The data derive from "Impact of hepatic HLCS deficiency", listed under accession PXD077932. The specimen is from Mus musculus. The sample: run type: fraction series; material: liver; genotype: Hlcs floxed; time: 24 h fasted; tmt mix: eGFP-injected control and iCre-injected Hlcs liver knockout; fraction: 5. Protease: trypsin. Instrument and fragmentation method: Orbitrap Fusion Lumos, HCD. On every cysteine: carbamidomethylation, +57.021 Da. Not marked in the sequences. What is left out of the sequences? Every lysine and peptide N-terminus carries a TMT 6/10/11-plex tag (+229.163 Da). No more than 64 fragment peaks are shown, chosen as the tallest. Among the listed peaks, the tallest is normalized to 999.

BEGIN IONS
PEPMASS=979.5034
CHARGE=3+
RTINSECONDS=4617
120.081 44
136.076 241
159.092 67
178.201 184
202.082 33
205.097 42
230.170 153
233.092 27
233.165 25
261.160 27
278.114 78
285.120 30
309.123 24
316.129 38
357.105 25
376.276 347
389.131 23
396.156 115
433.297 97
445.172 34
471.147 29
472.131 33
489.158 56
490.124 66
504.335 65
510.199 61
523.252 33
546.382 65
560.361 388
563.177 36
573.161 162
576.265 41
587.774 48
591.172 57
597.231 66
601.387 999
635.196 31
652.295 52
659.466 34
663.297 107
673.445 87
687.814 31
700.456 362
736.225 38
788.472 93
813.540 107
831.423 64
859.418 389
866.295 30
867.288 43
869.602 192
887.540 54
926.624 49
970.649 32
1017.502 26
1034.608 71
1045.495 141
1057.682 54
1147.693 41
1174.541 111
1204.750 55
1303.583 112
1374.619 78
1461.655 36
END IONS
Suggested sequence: CGESPVWEEASQSLLFVDIPSK (0.90)
PTMs: only the fixed ones
Molecular formula: C126[13C]8H208N28[15N]2O41S
Calculated mass: 2935.5043 Da
Mass error: -5.4 ppm
Share of listed intensity explained: 39%
Cleavages seen: 15 of 21
Species: Mus musculus
Order not shown by the fragments: C1-E3, P5-V6, Q12-L14, P20-S21
Peaks accounted for: [(120.08, "Imm-F"), (159.09, "Imm-W"), (230.17, "tag ion"), (376.28, "y(1)"), (445.17, "int WEE"), (560.36, "y(3)"), (576.27, "b(3)"), (663.30, "b(4)"), (673.45, "y(4)"), (788.47, "y(5)"), (831.42, "a(6)"), (859.42, "b(6)"), (887.54, "y(6)"), (1017.50, "a(7)"), (1034.61, "y(7)"), (1045.50, "b(7)"), (1147.69, "y(8)"), (1174.54, "b(8)"), (1303.58, "b(9)"), (1374.62, "b(10)"), (1461.66, "b(11)")]